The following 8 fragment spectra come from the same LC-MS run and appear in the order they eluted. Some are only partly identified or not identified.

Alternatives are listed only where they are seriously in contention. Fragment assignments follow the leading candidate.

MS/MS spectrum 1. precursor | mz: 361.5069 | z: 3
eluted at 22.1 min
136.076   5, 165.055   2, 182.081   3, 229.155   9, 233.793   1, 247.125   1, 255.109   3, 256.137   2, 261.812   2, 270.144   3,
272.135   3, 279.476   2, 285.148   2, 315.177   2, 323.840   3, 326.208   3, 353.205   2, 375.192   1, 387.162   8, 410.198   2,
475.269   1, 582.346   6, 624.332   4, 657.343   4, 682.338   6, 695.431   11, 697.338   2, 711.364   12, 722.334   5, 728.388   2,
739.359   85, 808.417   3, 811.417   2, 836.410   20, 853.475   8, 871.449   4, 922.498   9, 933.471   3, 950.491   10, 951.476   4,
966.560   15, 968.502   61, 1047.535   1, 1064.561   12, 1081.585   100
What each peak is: nothing assigned
Candidate peptides: no reliable match
Neutral mass: 1081.499 Da
Seems to contain ions of: DRDRRGPPL (3+), giving y2 229.155, b2 272.135, y3 326.208, b3 387.162, y6 695.431, b8 950.491, y8 966.560

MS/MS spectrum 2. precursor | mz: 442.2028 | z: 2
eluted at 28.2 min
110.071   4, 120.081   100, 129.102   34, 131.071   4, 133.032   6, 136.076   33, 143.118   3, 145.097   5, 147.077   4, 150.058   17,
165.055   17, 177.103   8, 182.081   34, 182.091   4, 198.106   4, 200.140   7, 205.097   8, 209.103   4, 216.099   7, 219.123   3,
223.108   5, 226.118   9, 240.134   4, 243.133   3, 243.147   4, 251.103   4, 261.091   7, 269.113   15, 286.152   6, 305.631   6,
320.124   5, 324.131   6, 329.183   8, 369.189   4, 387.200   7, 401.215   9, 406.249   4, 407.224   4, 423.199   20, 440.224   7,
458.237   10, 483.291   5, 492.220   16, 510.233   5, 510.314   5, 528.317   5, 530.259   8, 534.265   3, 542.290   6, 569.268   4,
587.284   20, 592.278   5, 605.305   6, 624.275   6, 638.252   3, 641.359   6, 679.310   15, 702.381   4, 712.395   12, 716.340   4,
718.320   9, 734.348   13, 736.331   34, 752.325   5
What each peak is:
150.058,y1 +M
592.278,y5
679.310,y6 +S
736.331,y7 +G
205.097,b2 +FG
534.265,b5 +SNK
605.305,b6 +A
734.348,b7 +E
261.091,y2-H2O
718.320,y7-H2O
716.340,b7-H2O
177.103,a2
329.183,KAE internal
387.200,GSNK internal
401.215,SNKA internal
120.081,immonium F
Candidate peptides:
  FGSNKAEM, probability 0.98
Neutral mass: 882.391 Da

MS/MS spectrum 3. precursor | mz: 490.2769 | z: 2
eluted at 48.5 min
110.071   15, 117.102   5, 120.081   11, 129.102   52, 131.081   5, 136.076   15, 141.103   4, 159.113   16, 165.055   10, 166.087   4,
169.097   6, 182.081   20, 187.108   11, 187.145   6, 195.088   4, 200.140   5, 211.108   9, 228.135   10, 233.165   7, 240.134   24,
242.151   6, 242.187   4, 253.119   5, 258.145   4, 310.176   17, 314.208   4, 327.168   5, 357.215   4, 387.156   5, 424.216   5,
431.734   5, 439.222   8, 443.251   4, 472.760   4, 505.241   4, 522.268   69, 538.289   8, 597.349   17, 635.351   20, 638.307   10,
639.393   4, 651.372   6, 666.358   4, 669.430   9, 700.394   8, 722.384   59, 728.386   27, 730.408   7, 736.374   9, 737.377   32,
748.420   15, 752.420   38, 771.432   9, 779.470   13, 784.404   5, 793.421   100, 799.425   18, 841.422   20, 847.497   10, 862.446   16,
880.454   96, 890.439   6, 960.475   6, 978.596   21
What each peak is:
182.081,y1 +Y
310.176,y2 +K
439.222,y3 +E
538.289,y4 +V
651.372,y5 +L
752.420,y6 +T
228.135,b2 +VQ
431.734,y7-H2O^2+
211.108,b2-NH3
200.140,a2
136.076,immonium Y
Candidate peptides:
  VQTLVEKY, probability 0.90
Neutral mass: 978.539 Da

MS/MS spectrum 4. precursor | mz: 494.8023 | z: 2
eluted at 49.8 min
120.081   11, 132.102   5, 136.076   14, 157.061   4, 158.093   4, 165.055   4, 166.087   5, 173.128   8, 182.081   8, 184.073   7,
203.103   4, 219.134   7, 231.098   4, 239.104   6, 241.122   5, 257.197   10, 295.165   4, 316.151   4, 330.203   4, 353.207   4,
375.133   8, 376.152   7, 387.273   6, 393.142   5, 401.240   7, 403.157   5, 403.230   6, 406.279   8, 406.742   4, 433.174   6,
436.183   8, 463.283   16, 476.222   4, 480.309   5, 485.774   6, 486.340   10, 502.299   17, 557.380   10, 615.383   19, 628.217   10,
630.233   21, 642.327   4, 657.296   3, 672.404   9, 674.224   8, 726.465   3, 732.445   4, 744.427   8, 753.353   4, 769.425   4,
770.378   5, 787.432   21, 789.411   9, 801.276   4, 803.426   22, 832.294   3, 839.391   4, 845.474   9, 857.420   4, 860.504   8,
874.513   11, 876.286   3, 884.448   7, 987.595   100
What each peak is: nothing assigned
Candidate peptides: no peptide assigned
Neutral mass: 987.590 Da

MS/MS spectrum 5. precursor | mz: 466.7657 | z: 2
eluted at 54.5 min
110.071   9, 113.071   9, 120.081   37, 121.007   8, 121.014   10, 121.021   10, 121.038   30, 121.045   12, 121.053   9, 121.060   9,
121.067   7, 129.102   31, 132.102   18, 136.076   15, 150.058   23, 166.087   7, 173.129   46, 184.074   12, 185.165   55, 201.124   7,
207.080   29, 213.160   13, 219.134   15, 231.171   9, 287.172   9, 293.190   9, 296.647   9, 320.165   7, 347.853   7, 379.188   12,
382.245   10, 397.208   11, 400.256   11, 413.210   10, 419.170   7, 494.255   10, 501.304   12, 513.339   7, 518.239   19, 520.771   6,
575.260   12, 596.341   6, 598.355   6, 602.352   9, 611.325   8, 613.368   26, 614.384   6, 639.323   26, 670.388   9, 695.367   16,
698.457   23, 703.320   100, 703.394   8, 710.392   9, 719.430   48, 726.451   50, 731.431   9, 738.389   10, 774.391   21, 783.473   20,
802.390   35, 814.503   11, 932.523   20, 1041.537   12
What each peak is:
150.058,y1 +M
207.080,y2 +G
320.165,y3 +L
613.368,b6
726.451,b7 +L
783.473,b8 +G
596.341,b6-NH3
698.457,a7
932.523,parent
Candidate peptides:
  KKADGLLGM, probability 0.65
Neutral mass: 931.517 Da

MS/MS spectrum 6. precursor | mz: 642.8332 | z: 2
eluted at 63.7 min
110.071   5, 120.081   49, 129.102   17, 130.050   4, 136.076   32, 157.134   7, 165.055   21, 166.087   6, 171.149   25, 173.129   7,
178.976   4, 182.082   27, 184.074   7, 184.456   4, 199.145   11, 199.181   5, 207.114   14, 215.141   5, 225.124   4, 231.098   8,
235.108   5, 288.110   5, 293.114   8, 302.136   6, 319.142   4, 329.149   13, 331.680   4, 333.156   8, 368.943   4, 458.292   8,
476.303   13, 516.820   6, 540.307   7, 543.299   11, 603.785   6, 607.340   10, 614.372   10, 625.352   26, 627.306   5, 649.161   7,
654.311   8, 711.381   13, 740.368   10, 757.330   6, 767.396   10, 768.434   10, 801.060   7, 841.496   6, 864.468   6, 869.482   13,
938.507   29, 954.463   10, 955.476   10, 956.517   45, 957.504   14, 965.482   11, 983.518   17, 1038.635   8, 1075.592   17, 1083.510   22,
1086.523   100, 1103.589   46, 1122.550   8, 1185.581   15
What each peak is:
182.082,y1 +Y
329.149,y2 +F
1086.523,y10
1185.581,y11 +V
199.145,b2 +VV
768.434,b8
869.482,b9 +T
956.517,b10 +S
1103.589,b11 +F
938.507,b10-H2O
543.299,b11-H2O^2+
171.149,a2
1075.592,a11
207.114,SF-CO internal
235.108,SF internal
120.081,immonium F
136.076,immonium Y
Candidate peptides:
  VVEGRVGATSFY, probability 0.95
Neutral mass: 1283.652 Da

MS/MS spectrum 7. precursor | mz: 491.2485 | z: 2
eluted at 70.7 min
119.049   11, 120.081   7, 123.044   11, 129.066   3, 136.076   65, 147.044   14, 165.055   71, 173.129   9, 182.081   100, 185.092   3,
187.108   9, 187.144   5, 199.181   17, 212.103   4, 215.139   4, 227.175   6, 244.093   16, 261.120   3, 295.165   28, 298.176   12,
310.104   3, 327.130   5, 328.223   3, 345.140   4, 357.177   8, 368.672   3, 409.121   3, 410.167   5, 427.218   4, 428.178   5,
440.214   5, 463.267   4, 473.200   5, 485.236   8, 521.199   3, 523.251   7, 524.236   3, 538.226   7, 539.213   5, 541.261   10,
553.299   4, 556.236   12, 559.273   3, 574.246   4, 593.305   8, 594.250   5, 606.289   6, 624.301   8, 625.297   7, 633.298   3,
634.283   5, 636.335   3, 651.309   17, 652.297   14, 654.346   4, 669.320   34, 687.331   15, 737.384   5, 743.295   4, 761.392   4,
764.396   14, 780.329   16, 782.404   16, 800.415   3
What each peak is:
182.081,y1 +Y
295.165,y2 +L
129.066,b2 +GA
244.093,b3 +D
473.200,b5 +QT
574.246,b6 +T
687.331,b7 +L
800.415,b8 +L
556.236,b6-H2O
669.320,b7-H2O
782.404,b8-H2O
187.144,TL-CO internal
199.181,LL-CO internal
215.139,TL internal
227.175,LL internal
327.130,DQT-H2O internal
328.223,TLL internal
345.140,DQT internal
136.076,immonium Y
Candidate peptides:
  GADQTTLLY, probability 0.90
Neutral mass: 980.482 Da

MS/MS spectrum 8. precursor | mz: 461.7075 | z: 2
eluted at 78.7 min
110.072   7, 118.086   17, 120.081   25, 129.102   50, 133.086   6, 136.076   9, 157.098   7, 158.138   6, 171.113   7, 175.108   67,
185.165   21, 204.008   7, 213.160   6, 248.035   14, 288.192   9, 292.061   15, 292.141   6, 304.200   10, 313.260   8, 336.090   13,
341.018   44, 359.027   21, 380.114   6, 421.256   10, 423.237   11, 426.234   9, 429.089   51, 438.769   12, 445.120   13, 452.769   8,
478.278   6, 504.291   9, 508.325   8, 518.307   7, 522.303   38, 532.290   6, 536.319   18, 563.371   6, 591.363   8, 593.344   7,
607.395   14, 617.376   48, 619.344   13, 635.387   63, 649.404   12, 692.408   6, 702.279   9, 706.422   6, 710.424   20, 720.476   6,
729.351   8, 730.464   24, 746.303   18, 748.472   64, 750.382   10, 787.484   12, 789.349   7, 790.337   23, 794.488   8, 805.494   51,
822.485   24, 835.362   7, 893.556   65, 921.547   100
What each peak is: nothing assigned
Candidate peptides: unknown
Neutral mass: 921.400 Da
Seems to contain ions of: VLAHTILGV (2+), giving y1 118.086, y2 175.108, b2 213.160, y3 288.192, b4 421.256, b5 522.303, b6 635.387, y7 710.424, b7 748.472, b8 805.494

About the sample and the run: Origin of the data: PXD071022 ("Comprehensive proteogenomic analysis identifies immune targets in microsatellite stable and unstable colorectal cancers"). The sample comes from Homo sapiens. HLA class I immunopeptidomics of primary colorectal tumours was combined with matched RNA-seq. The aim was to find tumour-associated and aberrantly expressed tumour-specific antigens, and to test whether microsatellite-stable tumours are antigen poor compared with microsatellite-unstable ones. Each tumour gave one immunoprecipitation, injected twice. Experimental condition: material: primary tumor tissue (colon); clinical group: colorectal adenocarcinoma; extract: HLA class I peptides (W6/32 immunoprecipitation). The peptides were not produced by a protease digestion step. Mass spectrometer used: Orbitrap Ascend.